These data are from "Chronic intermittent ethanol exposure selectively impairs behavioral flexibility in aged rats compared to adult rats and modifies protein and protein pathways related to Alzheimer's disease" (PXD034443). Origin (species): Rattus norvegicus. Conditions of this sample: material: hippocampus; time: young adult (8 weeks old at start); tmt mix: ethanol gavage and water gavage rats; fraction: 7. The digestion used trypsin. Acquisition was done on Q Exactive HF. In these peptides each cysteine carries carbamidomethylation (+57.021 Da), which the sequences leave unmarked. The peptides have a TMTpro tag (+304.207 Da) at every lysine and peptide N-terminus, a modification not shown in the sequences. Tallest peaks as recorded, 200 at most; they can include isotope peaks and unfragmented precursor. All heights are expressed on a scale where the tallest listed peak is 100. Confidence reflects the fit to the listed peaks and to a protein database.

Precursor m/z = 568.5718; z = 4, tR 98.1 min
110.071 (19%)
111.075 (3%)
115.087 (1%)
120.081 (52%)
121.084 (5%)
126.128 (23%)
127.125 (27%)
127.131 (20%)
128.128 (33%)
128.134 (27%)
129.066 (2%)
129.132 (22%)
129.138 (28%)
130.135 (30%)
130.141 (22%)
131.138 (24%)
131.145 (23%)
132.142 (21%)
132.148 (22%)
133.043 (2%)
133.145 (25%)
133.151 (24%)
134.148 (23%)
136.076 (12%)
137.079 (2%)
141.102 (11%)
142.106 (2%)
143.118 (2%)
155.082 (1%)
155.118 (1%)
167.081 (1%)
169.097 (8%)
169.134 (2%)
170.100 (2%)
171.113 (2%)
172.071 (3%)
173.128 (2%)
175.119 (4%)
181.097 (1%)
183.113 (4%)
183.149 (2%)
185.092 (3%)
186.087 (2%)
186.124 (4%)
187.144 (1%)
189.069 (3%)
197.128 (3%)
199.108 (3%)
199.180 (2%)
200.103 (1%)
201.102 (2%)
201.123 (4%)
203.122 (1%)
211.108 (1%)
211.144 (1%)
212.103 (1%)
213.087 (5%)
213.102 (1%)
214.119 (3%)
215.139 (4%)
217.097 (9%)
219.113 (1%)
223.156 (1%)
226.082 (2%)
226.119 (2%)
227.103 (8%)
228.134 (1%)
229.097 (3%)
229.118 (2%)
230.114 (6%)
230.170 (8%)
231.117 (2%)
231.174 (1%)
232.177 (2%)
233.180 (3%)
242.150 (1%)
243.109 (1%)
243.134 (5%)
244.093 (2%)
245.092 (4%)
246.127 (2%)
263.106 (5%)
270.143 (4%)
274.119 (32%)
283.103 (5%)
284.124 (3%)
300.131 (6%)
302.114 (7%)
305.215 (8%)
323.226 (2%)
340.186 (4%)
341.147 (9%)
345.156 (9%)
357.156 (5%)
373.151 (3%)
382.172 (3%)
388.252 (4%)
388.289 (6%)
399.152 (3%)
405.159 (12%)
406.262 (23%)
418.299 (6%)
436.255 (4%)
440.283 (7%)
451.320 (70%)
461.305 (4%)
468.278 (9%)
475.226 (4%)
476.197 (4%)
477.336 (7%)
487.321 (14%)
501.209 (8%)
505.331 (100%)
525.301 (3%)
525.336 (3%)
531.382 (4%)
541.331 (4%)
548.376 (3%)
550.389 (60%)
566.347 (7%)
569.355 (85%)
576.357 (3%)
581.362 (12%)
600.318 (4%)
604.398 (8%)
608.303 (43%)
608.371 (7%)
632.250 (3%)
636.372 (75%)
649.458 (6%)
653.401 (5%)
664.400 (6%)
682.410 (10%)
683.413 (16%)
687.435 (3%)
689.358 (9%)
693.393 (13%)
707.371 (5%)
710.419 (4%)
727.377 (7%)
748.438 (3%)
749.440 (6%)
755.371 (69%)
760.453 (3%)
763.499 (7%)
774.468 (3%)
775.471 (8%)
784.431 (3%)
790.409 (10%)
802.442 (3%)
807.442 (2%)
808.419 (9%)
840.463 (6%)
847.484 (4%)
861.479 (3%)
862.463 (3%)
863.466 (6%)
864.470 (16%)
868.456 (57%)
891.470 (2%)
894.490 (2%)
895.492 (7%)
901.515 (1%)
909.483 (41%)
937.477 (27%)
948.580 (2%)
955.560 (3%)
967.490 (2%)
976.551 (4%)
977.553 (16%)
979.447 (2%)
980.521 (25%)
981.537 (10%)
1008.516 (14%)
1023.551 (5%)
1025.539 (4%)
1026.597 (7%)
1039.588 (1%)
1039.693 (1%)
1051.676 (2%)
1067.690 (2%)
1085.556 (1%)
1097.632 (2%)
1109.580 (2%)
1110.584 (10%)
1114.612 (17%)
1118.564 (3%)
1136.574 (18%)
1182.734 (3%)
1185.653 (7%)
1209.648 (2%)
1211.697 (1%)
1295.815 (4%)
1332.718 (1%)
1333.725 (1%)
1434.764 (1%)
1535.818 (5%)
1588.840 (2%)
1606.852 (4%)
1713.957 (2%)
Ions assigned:
451.320: y1
550.389: y2
649.458: y3
763.499: y4
948.580: y6
436.255: b1
608.303: b3
755.371: b4
868.456: b5
981.537: b6
1110.584: b7
1209.648: b8
727.377: a4
840.463: a5
300.131: internal NGQ
120.081: imm F
305.215: intact tag
126.128: tag reporter
127.125: tag reporter
127.131: tag reporter
128.128: tag reporter
128.134: tag reporter
129.132: tag reporter
129.138: tag reporter
130.135: tag reporter
130.141: tag reporter
131.138: tag reporter
131.145: tag reporter
132.142: tag reporter
132.148: tag reporter
133.145: tag reporter
133.151: tag reporter
134.148: tag reporter
121.084: imm F isotope
Leading candidate: MGDFLIEVNGQNVVK
Assignment confidence: 99%
Elemental formula: C89[13C]14H169N21[15N]4O29S
Calculated monoisotopic mass: 2270.2590 Da
Explained intensity: 42%
Backbone bonds with an ion: 12 of 14
From protein: SH3 and multiple ankyrin repeat domains protein 1 (Shank1, Q9WV48)
Residues: 718-732
Precursor neutral mass: 2270.258 Da
Order not shown by the fragments: G2-D3, G10-Q11